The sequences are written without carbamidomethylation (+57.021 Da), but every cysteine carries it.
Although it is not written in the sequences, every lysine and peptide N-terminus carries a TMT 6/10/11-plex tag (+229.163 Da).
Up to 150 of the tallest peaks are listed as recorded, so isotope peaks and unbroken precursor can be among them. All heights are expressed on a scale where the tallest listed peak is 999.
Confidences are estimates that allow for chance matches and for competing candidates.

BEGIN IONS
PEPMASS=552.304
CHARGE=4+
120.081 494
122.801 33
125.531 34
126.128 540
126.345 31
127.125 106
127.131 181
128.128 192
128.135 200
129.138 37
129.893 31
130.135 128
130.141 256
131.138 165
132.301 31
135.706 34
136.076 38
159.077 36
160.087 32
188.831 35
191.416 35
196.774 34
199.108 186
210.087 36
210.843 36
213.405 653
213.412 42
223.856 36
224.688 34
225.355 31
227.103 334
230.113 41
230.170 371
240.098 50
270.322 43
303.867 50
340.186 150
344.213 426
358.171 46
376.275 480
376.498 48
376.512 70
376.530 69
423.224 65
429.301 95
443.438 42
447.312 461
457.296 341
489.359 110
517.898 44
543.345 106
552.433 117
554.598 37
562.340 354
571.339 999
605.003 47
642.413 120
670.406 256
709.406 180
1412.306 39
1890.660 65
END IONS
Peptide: NLNVPELTQQMFDAK (firm, 99%)
Mods: only the fixed ones | Formula: C92[13C]8H162N22[15N]2O29S | Theoretical neutral mass: 2205.1869 Da | Cleavages seen: 8 of 14
Interpreted peaks: [(120.08, "imm. F"), (126.13, "reporter ion"), (127.13, "reporter ion"), (127.13, "reporter ion"), (128.13, "reporter ion"), (128.14, "reporter ion"), (129.14, "reporter ion"), (130.14, "reporter ion"), (130.14, "reporter ion"), (131.14, "reporter ion"), (199.11, "internal-PE-CO"), (227.10, "internal-PE"), (230.11, "internal-TQ"), (230.17, "intact tag"), (340.19, "internal-PEL"), (344.21, "b1"), (358.17, "internal-TQQ"), (376.28, "y1"), (429.30, "a2"), (447.31, "y2"), (457.30, "b2"), (543.35, "a3"), (562.34, "y3"), (571.34, "b3"), (642.41, "a4"), (670.41, "b4"), (709.41, "y4")]

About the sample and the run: Sample details: organism: Eulimnogammarus verrucosus; material: whole body; setting: lake littoral, field collected. The peptides come from proteins digested with trypsin. Data were collected on Q Exactive HF. Where isotope peaks gave a fragment's charge, it was converted to its singly charged m/z.